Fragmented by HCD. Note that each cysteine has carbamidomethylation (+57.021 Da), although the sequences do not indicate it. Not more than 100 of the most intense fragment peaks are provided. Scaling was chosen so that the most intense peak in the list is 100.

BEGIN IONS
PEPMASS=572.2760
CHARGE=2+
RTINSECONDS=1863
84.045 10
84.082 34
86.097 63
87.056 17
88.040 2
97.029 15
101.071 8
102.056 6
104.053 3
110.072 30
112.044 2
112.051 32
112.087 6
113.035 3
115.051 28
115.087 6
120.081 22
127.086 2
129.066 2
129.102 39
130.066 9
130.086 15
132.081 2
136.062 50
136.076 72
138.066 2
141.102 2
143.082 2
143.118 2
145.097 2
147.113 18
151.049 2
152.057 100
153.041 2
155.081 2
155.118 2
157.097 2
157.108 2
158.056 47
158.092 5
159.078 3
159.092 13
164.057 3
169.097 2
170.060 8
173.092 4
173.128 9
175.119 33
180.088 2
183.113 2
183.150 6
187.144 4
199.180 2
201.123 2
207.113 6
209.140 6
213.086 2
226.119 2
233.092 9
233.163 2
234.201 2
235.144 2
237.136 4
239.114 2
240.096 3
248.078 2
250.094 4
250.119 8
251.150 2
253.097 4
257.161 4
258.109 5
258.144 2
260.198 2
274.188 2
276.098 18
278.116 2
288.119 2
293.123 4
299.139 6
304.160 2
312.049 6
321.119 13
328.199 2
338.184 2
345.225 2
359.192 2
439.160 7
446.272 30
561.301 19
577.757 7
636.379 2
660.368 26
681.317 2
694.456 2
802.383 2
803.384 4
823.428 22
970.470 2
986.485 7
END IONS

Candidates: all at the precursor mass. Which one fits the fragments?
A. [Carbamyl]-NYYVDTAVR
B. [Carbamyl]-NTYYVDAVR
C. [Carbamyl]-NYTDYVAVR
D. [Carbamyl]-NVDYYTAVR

Option A: [Carbamyl]-NYYVDTAVR. The number of matched b and y ions is 9 for A, 5 for B, 7 for C and 6 for D.

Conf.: 99%
Assigned peaks:
87.056	imm. N
88.040	imm. D
112.087	imm. R-NH3
136.076	imm. Y
157.108	y1-H2O
158.056	b1
158.092	y1-NH3
175.119	y1
257.161	y2-NH3
274.188	y2
288.119	internal DTA
293.123	a2
321.119	b2
328.199	y3-NH3
345.225	y3
446.272	y4
561.301	y5
660.368	y6
823.428	y7